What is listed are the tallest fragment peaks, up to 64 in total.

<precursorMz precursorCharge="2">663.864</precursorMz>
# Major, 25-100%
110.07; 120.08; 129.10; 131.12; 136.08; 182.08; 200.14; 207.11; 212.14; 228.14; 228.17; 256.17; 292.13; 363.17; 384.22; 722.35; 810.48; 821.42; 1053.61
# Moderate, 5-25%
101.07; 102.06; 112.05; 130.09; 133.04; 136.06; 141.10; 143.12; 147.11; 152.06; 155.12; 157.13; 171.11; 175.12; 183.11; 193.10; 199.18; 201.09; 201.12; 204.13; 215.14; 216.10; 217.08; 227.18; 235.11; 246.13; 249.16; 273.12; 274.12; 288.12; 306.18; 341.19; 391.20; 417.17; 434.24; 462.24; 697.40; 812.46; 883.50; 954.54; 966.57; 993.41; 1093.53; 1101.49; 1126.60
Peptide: LC[Carbamidomethyl]SGVLGTVVHGK
P(correct): 90%
Next best: none close
Chemical formula: C57H99N17O17S | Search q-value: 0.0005 | Observed mass: 1325.713 Da | Residues whose order the peaks leave open: L1-C2, G4-V5, G7-V10
Peak assignments:
110.07 → Imm-H
129.10 → y1-H2O
130.09 → y1-NH3
133.04 → Imm-C(cam)
147.11 → y1
204.13 → y2
246.13 → a2
274.12 → b2
341.19 → y3
697.40 → y7
810.48 → y8
966.57 → y10
1053.61 → y11

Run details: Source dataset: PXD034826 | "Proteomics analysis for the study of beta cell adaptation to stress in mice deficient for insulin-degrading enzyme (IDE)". Sample from Mus musculus. Recorded for this sample: strain: NOD; material: pancreatic islets. Enzyme used for proteolysis: trypsin. Spectra from timsTOF. Where isotope peaks gave a fragment's charge, it was converted to its singly charged m/z.